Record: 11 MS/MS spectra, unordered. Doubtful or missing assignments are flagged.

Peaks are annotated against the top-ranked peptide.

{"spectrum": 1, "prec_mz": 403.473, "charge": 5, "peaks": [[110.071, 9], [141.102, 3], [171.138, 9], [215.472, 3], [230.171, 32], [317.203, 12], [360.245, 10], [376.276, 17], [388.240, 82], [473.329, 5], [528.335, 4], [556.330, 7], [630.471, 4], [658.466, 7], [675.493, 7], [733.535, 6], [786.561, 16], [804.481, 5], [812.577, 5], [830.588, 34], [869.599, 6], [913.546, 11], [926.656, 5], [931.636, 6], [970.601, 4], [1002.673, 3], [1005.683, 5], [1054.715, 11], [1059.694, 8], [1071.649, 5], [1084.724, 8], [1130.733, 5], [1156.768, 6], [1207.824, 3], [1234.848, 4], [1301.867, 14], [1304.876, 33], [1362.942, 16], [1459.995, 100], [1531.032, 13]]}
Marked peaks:
376.28,y1
733.54,y2
830.59,y3
931.64,y4
1002.67,y5
1059.69,y6
1130.73,y7
786.56,b3
812.58,y3-H2O
230.17,intact tag
Call: AK[TMT6plex]K[TMT6plex]PAGATPK[TMT6plex]K[TMT6plex] (firm, 99%)

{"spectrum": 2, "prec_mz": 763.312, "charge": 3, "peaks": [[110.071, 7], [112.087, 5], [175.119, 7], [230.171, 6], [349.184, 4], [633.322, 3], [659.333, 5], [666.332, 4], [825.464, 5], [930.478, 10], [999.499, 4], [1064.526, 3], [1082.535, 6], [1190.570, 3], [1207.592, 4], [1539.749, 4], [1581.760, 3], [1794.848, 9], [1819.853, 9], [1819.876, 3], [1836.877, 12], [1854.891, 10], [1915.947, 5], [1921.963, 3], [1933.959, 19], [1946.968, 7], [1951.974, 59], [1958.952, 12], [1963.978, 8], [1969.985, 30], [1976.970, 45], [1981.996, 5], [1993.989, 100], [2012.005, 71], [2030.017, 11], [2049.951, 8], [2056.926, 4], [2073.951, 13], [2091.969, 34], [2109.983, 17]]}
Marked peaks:
175.12,y1
349.18,y3
930.48,y8
999.50,y9-H3PO4
633.32,b5-H3PO4
110.07,H immonium
112.09,R-NH3 immonium
230.17,intact tag
Call: [TMT6plex]-GGS[Phospho]GYHS[Phospho]RS[Phospho]PARQESSR (fair, 65%) / [TMT6plex]-GGSGY[Phospho]HS[Phospho]RS[Phospho]PARQESSR (speculative, 5%) / [TMT6plex]-GGS[Phospho]GY[Phospho]HSRS[Phospho]PARQESSR (speculative, 5%)
The doubt is over which residue is modified.

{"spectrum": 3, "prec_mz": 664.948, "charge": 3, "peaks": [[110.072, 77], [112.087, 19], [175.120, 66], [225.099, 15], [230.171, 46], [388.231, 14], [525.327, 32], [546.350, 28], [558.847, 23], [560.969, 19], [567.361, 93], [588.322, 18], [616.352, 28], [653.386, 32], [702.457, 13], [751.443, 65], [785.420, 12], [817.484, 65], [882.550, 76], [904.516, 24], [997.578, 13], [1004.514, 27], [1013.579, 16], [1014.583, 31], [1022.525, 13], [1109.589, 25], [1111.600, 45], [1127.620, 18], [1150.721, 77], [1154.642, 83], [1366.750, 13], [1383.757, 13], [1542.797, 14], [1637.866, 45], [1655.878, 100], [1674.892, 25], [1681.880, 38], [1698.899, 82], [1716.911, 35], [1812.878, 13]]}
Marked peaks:
175.12,y1
525.33,y4
751.44,b4
1022.53,b7-H3PO4
110.07,H immonium
112.09,R-NH3 immonium
230.17,intact tag
Call: [TMT6plex]-IRHDS[Phospho]SDT[Phospho]S[Phospho]PPRR (speculative, 35%) / [TMT6plex]-IRHDSS[Phospho]DT[Phospho]S[Phospho]PPRR (speculative, 25%) / [TMT6plex]-IRHDS[Phospho]S[Phospho]DTS[Phospho]PPRR (speculative, 5%)
The doubt is over which residue is modified.

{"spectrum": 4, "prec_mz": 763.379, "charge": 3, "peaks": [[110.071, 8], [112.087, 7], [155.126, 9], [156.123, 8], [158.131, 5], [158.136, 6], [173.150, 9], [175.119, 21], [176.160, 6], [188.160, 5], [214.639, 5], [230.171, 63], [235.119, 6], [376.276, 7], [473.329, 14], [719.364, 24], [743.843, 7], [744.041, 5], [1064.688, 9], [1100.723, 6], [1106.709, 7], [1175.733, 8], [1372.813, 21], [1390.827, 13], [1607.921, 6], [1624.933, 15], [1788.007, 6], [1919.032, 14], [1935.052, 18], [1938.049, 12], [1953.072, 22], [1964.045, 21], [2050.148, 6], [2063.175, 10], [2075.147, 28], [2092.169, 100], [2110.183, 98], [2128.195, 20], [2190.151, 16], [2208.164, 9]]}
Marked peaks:
175.12,y1
719.36,y5
1106.71,b5
1175.73,b6-H3PO4
110.07,H immonium
112.09,R-NH3 immonium
230.17,intact tag
Call: [TMT6plex]-SK[TMT6plex]IYRS[Phospho]QS[Phospho]PHYFR selected as M+1 (fair, 70%)

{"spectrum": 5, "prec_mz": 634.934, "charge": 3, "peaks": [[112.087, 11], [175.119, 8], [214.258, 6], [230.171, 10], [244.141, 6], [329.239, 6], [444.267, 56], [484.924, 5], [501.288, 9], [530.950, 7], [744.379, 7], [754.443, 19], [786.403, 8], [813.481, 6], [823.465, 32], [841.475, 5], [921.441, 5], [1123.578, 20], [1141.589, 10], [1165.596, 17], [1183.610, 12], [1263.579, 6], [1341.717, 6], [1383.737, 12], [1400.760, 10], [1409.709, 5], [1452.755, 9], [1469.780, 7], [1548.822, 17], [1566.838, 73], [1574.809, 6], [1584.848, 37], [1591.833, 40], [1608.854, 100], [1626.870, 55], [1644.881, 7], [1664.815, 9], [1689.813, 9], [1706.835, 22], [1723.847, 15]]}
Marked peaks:
175.12,y1
329.24,b1
444.27,b2
501.29,b3
754.44,b5
841.48,b6
244.14,y2-H3PO4
823.47,b6-H2O
813.48,a6
112.09,R-NH3 immonium
230.17,intact tag
Call: [TMT6plex]-VDGPRSPS[Phospho]Y[Phospho]GRS[Phospho]R (speculative, 35%) / [TMT6plex]-VDGPRS[Phospho]PS[Phospho]YGRS[Phospho]R (speculative, 30%) / [TMT6plex]-VDGPRS[Phospho]PSY[Phospho]GRS[Phospho]R (speculative, 20%) / [TMT6plex]-VDGPRS[Phospho]PS[Phospho]Y[Phospho]GRSR (speculative, 10%)
The doubt is over which residue is modified.

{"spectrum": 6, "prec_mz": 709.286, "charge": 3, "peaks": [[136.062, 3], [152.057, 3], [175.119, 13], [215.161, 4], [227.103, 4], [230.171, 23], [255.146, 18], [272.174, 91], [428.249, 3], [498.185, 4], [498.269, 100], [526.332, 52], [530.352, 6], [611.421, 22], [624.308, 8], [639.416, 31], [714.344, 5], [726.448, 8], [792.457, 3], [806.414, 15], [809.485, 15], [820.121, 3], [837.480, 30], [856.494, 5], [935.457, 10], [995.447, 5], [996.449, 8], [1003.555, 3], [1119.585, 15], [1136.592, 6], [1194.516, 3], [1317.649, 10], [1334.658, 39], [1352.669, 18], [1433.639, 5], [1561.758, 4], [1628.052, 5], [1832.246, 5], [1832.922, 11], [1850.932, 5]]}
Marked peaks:
175.12,y1
272.17,y2
498.27,y4
714.34,y6
624.31,b3
255.15,y2-NH3
995.45,y9-H3PO4
526.33,b3-H3PO4
639.42,b4-H3PO4
806.41,b5-H3PO4
935.46,b6-H3PO4
227.10,int(EP)
230.17,intact tag
Call: [TMT6plex]-RAS[Phospho]IS[Phospho]EPS[Phospho]DTDPEPR (good, 90%)

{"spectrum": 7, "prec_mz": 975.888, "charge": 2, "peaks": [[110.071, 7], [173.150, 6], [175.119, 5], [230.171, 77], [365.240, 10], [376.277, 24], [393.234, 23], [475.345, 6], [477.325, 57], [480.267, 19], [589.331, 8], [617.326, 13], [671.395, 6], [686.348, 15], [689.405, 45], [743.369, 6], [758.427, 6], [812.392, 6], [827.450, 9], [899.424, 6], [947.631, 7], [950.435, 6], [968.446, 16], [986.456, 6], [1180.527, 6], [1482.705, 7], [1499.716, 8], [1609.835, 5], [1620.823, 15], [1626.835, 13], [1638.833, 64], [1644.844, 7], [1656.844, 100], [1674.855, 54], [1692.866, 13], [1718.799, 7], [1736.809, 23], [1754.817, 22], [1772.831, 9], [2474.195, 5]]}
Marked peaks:
376.28,y1
477.33,y2
689.41,y4
393.23,b1
480.27,b2
617.33,b3
671.40,y4-H2O
758.43,y5-H3PO4
686.35,b4-H3PO4
743.37,b5-H3PO4
365.24,a1
589.33,a3
110.07,H immonium
230.17,intact tag
Call: [TMT6plex]-YSHS[Phospho]GSS[Phospho]S[Phospho]PDTK[TMT6plex] (tentative, 55%) / [TMT6plex]-YSHS[Phospho]GS[Phospho]SS[Phospho]PDTK[TMT6plex] (speculative, 25%) / [TMT6plex]-YSHSGS[Phospho]S[Phospho]S[Phospho]PDTK[TMT6plex] (speculative, 15%)
The doubt is over which residue is modified.

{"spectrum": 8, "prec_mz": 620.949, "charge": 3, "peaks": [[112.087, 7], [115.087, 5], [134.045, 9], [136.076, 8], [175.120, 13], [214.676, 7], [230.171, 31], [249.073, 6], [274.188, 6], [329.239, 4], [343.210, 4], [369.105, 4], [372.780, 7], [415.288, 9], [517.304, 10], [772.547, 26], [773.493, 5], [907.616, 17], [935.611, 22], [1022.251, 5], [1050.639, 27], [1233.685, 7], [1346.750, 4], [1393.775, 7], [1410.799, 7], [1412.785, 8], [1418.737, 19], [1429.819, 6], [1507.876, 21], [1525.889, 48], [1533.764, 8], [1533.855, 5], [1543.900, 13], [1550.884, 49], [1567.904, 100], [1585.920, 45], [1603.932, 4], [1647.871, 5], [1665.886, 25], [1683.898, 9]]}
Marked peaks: -
Call: unknown

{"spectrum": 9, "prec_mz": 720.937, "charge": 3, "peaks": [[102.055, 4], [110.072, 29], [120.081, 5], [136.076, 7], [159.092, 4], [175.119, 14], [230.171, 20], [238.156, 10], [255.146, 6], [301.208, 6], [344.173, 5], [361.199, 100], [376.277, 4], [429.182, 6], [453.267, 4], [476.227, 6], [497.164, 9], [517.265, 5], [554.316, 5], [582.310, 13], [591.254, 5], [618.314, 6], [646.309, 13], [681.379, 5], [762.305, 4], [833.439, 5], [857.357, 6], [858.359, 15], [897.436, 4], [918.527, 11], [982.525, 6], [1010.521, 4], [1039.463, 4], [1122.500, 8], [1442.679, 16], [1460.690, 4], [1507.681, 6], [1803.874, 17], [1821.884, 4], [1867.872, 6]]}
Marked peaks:
175.12,y1
361.20,y2
476.23,y3
591.25,y4
857.36,y6
429.18,y6++
301.21,b1
344.17,y2-NH3
1039.46,y8-H3PO4
517.27,b3-H3PO4
646.31,b4-H3PO4
497.16,int(HEDD)
102.06,E immonium
110.07,H immonium
159.09,W immonium
230.17,intact tag
Call: [TMT6plex]-AM[Oxidation]S[Phospho]EVT[Phospho]S[Phospho]LHEDDWR (firm, 98%)

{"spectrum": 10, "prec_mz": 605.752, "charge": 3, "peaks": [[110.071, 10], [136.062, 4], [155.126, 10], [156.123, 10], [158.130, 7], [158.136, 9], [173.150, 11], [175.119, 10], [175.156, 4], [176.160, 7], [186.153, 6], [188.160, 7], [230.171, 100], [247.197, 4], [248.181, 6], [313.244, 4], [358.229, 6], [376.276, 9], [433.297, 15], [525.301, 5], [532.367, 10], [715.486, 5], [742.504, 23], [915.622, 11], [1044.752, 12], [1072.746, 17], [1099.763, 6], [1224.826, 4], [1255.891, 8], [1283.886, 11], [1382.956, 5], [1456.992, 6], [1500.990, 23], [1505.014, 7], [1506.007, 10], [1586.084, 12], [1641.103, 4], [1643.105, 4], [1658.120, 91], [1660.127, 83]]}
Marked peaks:
376.28,y1
433.30,y2
532.37,y3
742.50,y5
1099.76,y6
358.23,b1
715.49,b2
1072.75,b3
1044.75,a3
230.17,intact tag
Call: [TMT6plex]-QK[TMT6plex]K[TMT6plex]PLVGK[TMT6plex] selected as M+1 (firm, 99%)

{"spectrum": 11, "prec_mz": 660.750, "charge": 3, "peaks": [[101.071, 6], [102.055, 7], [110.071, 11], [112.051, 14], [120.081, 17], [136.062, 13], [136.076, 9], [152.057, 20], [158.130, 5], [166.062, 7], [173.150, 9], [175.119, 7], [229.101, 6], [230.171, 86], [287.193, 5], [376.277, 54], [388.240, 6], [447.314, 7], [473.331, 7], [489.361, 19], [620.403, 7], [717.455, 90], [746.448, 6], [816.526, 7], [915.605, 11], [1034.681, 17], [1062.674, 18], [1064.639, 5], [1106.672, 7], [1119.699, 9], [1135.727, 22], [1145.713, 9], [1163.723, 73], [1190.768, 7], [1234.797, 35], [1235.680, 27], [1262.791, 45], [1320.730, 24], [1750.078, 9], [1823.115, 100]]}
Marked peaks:
376.28,y1
489.36,y2
620.40,y3
717.46,y4
816.53,y5
1064.64,y7
287.19,b1
388.24,b2
915.61,b5
1062.67,b6
1163.72,b7
1262.79,b8
1145.71,b7-H2O
473.33,a3
1034.68,a6
1135.73,a7
1234.80,a8
229.10,int(PM)
120.08,F immonium
230.17,intact tag
Call: [TMT6plex]-GTLGK[TMT6plex]FTVPMLK[TMT6plex] selected as M+1 (firm, 99%)

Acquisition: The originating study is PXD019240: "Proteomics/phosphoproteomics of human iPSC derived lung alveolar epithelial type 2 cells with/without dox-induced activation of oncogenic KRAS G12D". Source species: Homo sapiens. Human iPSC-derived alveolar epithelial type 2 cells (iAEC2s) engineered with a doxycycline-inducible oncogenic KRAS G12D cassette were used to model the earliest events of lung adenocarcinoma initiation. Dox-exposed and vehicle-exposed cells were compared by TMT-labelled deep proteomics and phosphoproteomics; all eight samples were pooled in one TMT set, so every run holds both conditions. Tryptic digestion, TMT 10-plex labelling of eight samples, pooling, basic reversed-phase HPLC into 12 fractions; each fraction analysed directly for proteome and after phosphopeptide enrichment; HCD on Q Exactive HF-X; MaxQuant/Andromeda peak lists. The digest was prepared with trypsin. Recorded on Q Exactive HF-X. Fragment m/z values are singly charged equivalents where a charge could be assigned, and as recorded otherwise.